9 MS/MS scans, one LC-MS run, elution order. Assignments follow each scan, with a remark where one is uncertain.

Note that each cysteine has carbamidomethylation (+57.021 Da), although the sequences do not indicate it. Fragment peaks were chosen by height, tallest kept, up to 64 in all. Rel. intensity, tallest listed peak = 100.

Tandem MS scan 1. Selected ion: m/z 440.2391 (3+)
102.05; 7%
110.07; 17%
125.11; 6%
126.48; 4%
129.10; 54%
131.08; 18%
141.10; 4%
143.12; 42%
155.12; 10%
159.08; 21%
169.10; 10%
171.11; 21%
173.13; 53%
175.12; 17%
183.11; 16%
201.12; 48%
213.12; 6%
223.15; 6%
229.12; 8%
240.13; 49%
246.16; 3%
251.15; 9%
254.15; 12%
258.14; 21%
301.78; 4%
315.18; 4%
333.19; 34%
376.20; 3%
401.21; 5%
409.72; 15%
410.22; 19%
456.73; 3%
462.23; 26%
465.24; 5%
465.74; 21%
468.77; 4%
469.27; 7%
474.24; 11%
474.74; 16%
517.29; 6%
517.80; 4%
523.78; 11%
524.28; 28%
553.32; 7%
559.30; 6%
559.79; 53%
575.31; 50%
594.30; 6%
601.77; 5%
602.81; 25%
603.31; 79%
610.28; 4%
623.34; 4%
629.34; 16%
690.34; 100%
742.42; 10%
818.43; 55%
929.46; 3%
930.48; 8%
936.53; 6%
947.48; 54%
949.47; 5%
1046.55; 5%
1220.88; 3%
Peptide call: LSAVEKDLESAR with an M+1 precursor
Match probability: 0.99
Other possibilities: none
Identified fragments: {"175.12": "y1", "246.16": "y2", "333.19": "y3", "462.23": "y4", "575.31": "y5", "690.34": "y6", "818.43": "y7", "409.72": "y7++", "947.48": "y8", "474.24": "y8++", "1046.55": "y9", "523.78": "y9++", "559.30": "y10++", "602.81": "y11++", "201.12": "b2", "315.18": "y3-H2O", "401.21": "y7-NH3++", "929.46": "y8-H2O", "465.24": "y8-H2O++", "594.30": "y11-NH3++", "183.11": "b2-H2O", "254.15": "b3-H2O", "173.13": "a2", "131.08": "internal-SA-CO", "143.12": "internal-AV-CO", "159.08": "internal-SA", "171.11": "internal-AV", "229.12": "internal-VE", "240.13": "internal-EK-H2O", "258.14": "internal-EK", "102.05": "immonium E", "410.22": "y7++ iso1", "465.74": "y8-H2O++ iso1", "474.74": "y8++ iso1", "524.28": "y9++ iso1", "559.79": "y10++ iso1", "603.31": "y11++ iso1", "930.48": "y8-H2O iso1"}

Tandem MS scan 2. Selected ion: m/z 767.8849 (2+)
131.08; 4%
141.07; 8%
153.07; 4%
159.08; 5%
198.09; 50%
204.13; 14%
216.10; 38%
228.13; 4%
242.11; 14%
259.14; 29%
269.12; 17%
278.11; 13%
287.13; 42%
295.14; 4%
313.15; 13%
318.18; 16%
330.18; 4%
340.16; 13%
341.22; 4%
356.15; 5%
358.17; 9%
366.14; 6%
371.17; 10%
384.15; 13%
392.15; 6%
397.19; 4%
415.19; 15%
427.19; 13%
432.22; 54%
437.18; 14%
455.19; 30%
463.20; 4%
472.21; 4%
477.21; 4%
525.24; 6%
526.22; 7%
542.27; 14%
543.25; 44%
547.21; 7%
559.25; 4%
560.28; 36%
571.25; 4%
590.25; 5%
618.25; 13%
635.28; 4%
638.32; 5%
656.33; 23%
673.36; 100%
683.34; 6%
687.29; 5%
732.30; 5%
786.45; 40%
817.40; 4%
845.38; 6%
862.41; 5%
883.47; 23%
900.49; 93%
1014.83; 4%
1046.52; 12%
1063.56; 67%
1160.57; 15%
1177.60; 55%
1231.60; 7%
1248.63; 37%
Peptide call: ASGAANYNILQNNGK
Match probability: 0.99
Other possibilities: none
Identified fragments: {"204.13": "y2", "318.18": "y3", "432.22": "y4", "560.28": "y5", "673.36": "y6", "786.45": "y7", "900.49": "y8", "1063.56": "y9", "1177.60": "y10", "1248.63": "y11", "159.08": "b2", "216.10": "b3", "287.13": "b4", "358.17": "b5", "472.21": "b6", "635.28": "b7", "862.41": "b9", "415.19": "y4-NH3", "543.25": "y5-NH3", "656.33": "y6-NH3", "883.47": "y8-NH3", "1046.52": "y9-NH3", "1160.57": "y10-NH3", "1231.60": "y11-NH3", "141.07": "b2-H2O", "198.09": "b3-H2O", "269.12": "b4-H2O", "340.16": "b5-H2O", "455.19": "b6-NH3", "618.25": "b7-NH3", "732.30": "b8-NH3", "845.38": "b9-NH3", "131.08": "a2", "259.14": "a4", "330.18": "a5", "228.13": "internal-NI", "278.11": "internal-NY", "341.22": "internal-NIL", "392.15": "internal-NYN", "463.20": "internal-ANYN"}

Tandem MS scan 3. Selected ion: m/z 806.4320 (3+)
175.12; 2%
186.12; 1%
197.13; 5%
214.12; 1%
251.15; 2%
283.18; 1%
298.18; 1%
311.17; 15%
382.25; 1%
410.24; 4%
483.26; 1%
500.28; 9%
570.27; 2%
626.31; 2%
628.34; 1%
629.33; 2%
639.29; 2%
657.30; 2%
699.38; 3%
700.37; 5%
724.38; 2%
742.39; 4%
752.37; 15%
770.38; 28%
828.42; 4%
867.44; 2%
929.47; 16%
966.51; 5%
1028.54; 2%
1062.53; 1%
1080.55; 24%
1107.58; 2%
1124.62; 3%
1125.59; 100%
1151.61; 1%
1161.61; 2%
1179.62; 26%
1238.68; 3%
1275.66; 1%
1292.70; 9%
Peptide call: HLGFDSIPVNVIPVTQ(deam)AQPVER
Match probability: 0.65
Other possibilities: HLGFDSIPVNVIPVTQAQ(deam)PVER (0.30)
The doubt is over which residue is modified.
Identified fragments, taking the likeliest candidate: {"175.12": "y1", "500.28": "y4", "628.34": "y5", "699.38": "y6", "828.42": "y7", "929.47": "y8", "1028.54": "y9", "1125.59": "y10", "1238.68": "y11", "251.15": "b2", "570.27": "b5", "657.30": "b6", "770.38": "b7", "867.44": "b8", "966.51": "b9", "1080.55": "b10", "1179.62": "b11", "1292.70": "b12", "483.26": "y4-NH3", "1107.58": "y10-H2O", "639.29": "b6-H2O", "752.37": "b7-H2O", "1062.53": "b10-H2O", "1161.61": "b11-H2O", "1275.66": "b12-NH3", "742.39": "a7", "186.12": "internal-VN-CO", "197.13": "internal-PV", "214.12": "internal-VN", "298.18": "internal-SIP", "311.17": "internal-PVN", "410.24": "internal-PVNV", "626.31": "internal-PVTQ(deam)AQ"}

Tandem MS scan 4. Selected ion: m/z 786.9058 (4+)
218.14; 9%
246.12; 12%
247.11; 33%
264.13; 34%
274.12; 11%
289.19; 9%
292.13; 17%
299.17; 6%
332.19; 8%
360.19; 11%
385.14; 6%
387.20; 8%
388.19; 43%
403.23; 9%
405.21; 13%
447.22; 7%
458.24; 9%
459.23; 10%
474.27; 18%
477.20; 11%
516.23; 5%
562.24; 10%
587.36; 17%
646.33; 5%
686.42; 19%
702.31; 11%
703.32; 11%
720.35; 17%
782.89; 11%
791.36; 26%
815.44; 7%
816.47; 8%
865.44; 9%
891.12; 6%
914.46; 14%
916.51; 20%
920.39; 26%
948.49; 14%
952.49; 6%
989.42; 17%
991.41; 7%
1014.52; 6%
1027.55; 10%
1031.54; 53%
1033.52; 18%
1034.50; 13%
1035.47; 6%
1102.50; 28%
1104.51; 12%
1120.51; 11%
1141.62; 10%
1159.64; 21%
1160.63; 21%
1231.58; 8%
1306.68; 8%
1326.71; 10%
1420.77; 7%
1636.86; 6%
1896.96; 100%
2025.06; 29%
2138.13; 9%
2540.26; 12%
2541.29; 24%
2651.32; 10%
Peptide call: QYLAENGTEIKPYTDLFKDTEVLANAAK with an M+2 precursor
Match probability: 0.75
Other possibilities: QYLAEN(deam)GTEIKPYTDLFKDTEVLANAAK with an M+1 precursor (0.15)
The 1 Da shift has two readings: isotope or deamidation.
Identified fragments, taking the likeliest candidate: {"289.19": "y3", "403.23": "y4", "474.27": "y5", "686.42": "y7", "916.51": "y9", "1031.54": "y10", "1159.64": "y11", "948.49": "y17++", "292.13": "b2", "405.21": "b3", "1141.62": "y11-H2O", "274.12": "b2-H2O", "387.20": "b3-H2O", "388.19": "b3-NH3", "458.24": "b4-H2O", "459.23": "b4-NH3", "702.31": "b6-NH3", "989.42": "b9-NH3", "1102.50": "b10-NH3", "2651.32": "b23-H2O", "264.13": "a2", "299.17": "internal-LAN", "477.20": "internal-PYTD"}

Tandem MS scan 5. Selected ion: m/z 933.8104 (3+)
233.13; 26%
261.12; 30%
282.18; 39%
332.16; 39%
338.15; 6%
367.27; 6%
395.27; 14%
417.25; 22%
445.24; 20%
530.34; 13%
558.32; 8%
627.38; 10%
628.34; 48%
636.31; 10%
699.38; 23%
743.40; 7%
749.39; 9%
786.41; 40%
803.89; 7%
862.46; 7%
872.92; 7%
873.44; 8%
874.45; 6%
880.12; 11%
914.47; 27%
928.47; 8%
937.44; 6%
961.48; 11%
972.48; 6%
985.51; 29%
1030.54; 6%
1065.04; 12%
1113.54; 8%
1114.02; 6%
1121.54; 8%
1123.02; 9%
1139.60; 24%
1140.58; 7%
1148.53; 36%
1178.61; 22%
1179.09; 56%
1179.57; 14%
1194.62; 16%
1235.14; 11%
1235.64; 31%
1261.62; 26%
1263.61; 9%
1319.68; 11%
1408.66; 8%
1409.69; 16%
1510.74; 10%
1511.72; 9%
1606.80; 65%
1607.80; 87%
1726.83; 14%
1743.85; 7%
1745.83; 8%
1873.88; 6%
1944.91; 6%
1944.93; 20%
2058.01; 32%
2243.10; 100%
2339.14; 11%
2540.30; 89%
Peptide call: YPALLNALAEHPTFLM(diox)AQSAPNIER
Match probability: 0.90
Other possibilities: none
Identified fragments: {"417.25": "y3", "628.34": "y5", "699.38": "y6", "786.41": "y7", "914.47": "y8", "985.51": "y9", "1148.53": "y10", "1261.62": "y11", "1606.80": "y14", "803.89": "y14++", "1743.85": "y15", "972.48": "y17++", "1121.54": "y20++", "261.12": "b2", "332.16": "b3", "445.24": "b4", "558.32": "b5", "743.40": "b7", "1726.83": "y15-NH3", "233.13": "a2", "530.34": "a5", "282.18": "internal-PAL", "338.15": "internal-AEH", "395.27": "internal-PALL", "1607.80": "y14 iso1"}

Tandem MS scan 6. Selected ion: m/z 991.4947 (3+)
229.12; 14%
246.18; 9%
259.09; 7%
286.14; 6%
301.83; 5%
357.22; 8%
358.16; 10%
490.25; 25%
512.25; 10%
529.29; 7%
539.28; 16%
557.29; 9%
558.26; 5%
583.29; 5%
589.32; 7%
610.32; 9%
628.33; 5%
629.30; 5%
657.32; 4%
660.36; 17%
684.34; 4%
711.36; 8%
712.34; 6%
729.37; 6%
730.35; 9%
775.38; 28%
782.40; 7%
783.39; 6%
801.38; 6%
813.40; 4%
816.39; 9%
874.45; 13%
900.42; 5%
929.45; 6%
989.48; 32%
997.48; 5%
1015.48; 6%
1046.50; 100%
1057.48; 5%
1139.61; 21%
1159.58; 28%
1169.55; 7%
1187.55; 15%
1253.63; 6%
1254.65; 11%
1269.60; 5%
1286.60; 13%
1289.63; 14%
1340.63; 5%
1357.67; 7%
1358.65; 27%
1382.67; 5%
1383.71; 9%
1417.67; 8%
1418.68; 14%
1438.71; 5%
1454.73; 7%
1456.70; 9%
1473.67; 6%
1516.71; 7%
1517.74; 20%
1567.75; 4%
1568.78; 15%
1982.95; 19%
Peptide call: ATVN(deam)GIATASGANGVAVVEEIGDVDAVDEVK with an M+1 precursor
Match probability: 0.90
Other possibilities: none
Identified fragments: {"246.18": "y2", "490.25": "y4", "589.32": "y5", "660.36": "y6", "775.38": "y7", "874.45": "y8", "989.48": "y9", "1046.50": "y10", "1159.58": "y11", "1417.67": "y13", "557.29": "b6", "628.33": "b7", "729.37": "b8", "357.22": "y3-H2O", "539.28": "b6-H2O", "610.32": "b7-H2O", "711.36": "b8-H2O", "782.40": "b9-H2O", "783.39": "b9-NH3", "1169.55": "b14-NH3", "1438.71": "b17-NH3", "229.12": "internal-VE", "259.09": "internal-EE", "286.14": "internal-N(deam)GI", "358.16": "internal-VEE", "1418.68": "y13 iso1"}

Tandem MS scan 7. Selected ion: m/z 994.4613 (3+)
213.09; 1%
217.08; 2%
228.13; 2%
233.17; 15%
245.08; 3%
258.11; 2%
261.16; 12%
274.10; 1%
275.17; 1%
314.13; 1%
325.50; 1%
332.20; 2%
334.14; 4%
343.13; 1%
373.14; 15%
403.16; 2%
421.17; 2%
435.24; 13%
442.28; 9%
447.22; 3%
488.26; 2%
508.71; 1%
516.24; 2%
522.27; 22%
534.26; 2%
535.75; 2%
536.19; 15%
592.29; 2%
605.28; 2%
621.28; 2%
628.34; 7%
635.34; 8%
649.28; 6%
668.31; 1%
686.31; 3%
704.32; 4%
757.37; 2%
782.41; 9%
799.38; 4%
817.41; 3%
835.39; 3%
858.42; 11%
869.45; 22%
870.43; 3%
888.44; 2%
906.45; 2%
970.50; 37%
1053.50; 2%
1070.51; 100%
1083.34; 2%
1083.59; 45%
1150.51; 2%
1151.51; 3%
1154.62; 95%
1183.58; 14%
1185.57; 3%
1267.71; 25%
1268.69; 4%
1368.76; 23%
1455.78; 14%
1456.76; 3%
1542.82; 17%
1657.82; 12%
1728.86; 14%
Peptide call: DEQYIWESSAGGTFNIIPDTEGEPLGR
Match probability: 0.90
Other possibilities: none
Identified fragments: {"442.28": "y4", "628.34": "y6", "757.37": "y7", "858.42": "y8", "1070.51": "y10", "535.75": "y10++", "1183.58": "y11", "592.29": "y11++", "245.08": "b2", "373.14": "b3", "536.19": "b4", "649.28": "b5", "1053.50": "y10-NH3", "217.08": "a2", "621.28": "a5", "314.13": "internal-PDT", "403.16": "internal-WES", "421.17": "internal-EQY", "516.24": "internal-IWES"}

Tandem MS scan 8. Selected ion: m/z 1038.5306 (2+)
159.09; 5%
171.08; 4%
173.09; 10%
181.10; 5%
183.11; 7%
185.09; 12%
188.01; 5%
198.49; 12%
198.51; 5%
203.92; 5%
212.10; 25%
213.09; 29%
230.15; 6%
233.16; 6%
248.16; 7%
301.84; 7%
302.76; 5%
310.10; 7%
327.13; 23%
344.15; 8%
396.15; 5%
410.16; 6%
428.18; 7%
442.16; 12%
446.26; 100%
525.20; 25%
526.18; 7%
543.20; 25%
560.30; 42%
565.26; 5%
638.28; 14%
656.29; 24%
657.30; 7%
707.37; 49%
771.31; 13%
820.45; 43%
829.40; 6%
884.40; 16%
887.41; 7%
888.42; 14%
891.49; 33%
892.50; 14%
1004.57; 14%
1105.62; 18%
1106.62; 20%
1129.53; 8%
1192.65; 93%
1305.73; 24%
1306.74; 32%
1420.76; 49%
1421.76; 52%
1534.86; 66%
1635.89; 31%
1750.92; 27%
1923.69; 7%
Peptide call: DPNN(deam)TIDISTLALFNPTTK
Match probability: 0.85
Other possibilities: DPN(deam)NTIDISTLALFNPTTK (0.15)
The doubt is over which residue is modified.
Identified fragments, taking the likeliest candidate: {"248.16": "y2", "446.26": "y4", "560.30": "y5", "707.37": "y6", "820.45": "y7", "891.49": "y8", "1004.57": "y9", "1105.62": "y10", "1192.65": "y11", "1305.73": "y12", "1420.76": "y13", "213.09": "b2", "327.13": "b3", "442.16": "b4", "543.20": "b5", "656.29": "b6", "771.31": "b7", "884.40": "b8", "230.15": "y2-H2O", "310.10": "b3-NH3", "525.20": "b5-H2O", "526.18": "b5-NH3", "638.28": "b6-H2O", "185.09": "a2", "212.10": "internal-PN", "1106.62": "y10 iso1", "1306.74": "y12 iso1", "1421.76": "y13 iso1"}

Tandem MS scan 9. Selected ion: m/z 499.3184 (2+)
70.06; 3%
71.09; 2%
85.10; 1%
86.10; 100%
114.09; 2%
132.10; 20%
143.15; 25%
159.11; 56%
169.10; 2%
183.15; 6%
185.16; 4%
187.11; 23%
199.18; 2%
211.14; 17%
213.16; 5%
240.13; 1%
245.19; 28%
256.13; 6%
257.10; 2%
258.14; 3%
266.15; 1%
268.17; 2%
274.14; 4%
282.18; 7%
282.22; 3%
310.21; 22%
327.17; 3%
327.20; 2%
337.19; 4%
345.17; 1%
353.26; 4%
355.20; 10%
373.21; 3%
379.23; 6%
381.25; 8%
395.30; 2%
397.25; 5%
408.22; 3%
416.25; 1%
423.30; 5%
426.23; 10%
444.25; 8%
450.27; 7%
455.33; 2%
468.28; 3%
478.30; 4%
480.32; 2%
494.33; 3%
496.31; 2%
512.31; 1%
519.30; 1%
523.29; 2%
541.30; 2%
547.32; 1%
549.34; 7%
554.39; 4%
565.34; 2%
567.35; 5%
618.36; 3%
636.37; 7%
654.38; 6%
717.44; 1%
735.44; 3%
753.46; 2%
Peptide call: SVSVAPLVLL
Match probability: 0.99
Other possibilities: none
Identified fragments: {"132.10": "y1", "245.19": "y2", "554.39": "y5", "187.11": "b2", "274.14": "b3", "373.21": "b4", "444.25": "b5", "541.30": "b6", "654.38": "b7", "753.46": "b8", "114.09": "y1-H2O", "169.10": "b2-H2O", "256.13": "b3-H2O", "355.20": "b4-H2O", "426.23": "b5-H2O", "523.29": "b6-H2O", "636.37": "b7-H2O", "735.44": "b8-H2O", "159.11": "a2", "416.25": "a5", "183.15": "internal-PL-CO", "185.16": "internal-LV-CO", "211.14": "internal-PL", "213.16": "internal-LV", "240.13": "internal-SVA-H2O", "258.14": "internal-SVA", "268.17": "internal-VAP", "282.18": "internal-APL", "310.21": "internal-PLV", "381.25": "internal-VAPL", "70.06": "immonium P", "86.10": "immonium L/I"}

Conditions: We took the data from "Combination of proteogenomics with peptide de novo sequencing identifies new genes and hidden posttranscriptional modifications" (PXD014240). The analysed material came from Sordaria macrospora. Sample conditions: strain: R19027 (wild type); genotype: wild type; genome: PRJNA391581; material: mycelium; time: 7 days; medium: BMM liquid medium; method: trypsin digestion, pH 8. Peptides were generated by digestion with trypsin.